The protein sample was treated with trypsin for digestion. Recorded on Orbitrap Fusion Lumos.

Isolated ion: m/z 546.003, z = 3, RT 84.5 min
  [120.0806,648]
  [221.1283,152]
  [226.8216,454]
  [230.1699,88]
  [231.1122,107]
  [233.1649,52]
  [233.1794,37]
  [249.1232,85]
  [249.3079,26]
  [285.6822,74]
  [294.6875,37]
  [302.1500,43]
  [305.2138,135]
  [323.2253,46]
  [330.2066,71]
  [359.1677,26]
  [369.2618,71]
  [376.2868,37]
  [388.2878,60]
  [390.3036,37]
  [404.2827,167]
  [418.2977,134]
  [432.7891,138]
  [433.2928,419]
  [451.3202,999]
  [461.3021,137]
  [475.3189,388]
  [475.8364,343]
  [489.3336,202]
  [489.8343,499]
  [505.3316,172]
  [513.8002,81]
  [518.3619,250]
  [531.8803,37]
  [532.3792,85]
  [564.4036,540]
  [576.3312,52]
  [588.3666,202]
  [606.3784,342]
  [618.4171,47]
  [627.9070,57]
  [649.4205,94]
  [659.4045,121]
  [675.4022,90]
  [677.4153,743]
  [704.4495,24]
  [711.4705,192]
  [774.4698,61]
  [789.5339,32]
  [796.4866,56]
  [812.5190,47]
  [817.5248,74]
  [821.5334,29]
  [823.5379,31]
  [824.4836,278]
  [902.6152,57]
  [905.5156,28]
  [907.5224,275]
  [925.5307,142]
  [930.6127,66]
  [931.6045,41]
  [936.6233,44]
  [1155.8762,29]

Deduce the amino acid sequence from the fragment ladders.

For the precursor at m/z 546.003 in charge state 3+, the neutral mass is 1634.987 Da.

The y ions, taken from the C-terminus, build up from water plus a proton (19.018):
y1 451.3202: +432.3024 = K(+304.21)
y2 564.4036: +113.0834 = L/I
y3 711.4705: +147.0669 = F
y4 812.5190: +101.0485 = T
Final y -> MH+: 823.48 = unidentified residues

The b ions, taken from the N-terminus, build up from a proton (1.007):
b1 404.2827: +403.2754 = V with the terminal +304.21
b2 505.3316: +101.0489 = T
b3 606.3784: +101.0468 = T
b4 677.4153: +71.0369 = A
b5 824.4836: +147.0683 = F
b6 925.5307: +101.0471 = T
Last b -> MH+ - H2O (whole peptide): 692.45 = unidentified residues

Spectrum assigned to (+304.21)-VTTAFTFIK(+304.21) (calc. 1634.989 Da). The ladders do not distinguish L from I.

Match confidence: confident
Ions assigned:
451.3202,y1
564.4036,y2
711.4705,y3
812.5190,y4
404.2827,b1
505.3316,b2
606.3784,b3
677.4153,b4
824.4836,b5
925.5307,b6
588.3666,b3-H2O
659.4045,b4-H2O
907.5224,b6-H2O
376.2868,a1
649.4205,a4
796.4866,a5
221.1283,FT-CO internal
231.1122,FT-H2O internal
249.1232,FT internal
120.0806,imm. F
305.2138,whole tag